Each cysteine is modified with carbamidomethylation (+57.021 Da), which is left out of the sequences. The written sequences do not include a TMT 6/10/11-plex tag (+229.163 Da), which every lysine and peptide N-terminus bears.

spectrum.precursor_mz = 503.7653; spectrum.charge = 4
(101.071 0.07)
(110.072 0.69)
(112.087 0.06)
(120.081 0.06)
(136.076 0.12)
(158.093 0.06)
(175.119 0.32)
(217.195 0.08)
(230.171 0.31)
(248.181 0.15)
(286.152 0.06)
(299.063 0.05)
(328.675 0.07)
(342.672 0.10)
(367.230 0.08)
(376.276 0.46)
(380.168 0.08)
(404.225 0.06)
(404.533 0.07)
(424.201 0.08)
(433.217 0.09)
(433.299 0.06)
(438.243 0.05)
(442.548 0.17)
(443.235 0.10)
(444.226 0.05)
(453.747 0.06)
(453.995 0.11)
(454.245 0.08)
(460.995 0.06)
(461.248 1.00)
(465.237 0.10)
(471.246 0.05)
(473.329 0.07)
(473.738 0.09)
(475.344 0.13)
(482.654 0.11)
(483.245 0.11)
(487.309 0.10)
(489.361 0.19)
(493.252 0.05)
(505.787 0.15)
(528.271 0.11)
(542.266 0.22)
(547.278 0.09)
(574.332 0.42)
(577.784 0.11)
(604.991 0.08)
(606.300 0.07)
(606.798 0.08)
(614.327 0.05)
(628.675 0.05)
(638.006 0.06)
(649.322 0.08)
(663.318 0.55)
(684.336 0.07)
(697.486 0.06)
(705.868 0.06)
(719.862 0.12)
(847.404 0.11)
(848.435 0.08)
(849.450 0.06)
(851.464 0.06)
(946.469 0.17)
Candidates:
- MEGHYVHAGNILGTQR, probability 99%
Modifications: only the fixed ones; Monoisotopic mass: 2011.0261 Da; Backbone bonds with an ion: 12 of 15; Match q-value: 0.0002; Precursor neutral mass: 2011.032 Da
What each peak is:
101.07: imm Q
110.07: imm H
112.09: imm R-NH3
136.08: imm Y
158.09: y1-NH3
175.12: y1
230.17: tag ion
286.15: y2-NH3
342.67: b4²⁺
380.17: internal-HAGN
404.23: y3
404.53: b9³⁺
424.20: b5²⁺
442.55: b10³⁺
443.24: y4-H2O
444.23: y4-NH3
461.25: y4
473.74: b6²⁺
542.27: b7²⁺
547.28: b3
574.33: y5
577.78: b8²⁺
606.30: b9²⁺
606.80: b9²⁺ M+1
663.32: b10²⁺
684.34: b4
719.86: b11²⁺
847.40: b5
946.47: b6

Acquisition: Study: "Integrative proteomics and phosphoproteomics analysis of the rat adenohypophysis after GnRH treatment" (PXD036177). Organism of origin: Rattus norvegicus. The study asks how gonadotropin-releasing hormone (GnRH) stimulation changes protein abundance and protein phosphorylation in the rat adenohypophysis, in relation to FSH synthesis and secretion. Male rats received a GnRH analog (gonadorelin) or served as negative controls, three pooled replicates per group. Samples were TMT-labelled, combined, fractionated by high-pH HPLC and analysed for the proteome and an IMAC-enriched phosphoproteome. Recorded for this sample: material: adenohypophysis; multiplexed conditions: negative control and GnRH (gonadorelin) treated. Enzyme used for proteolysis: trypsin. MS instrument: Q Exactive HF | fragmentation: HCD.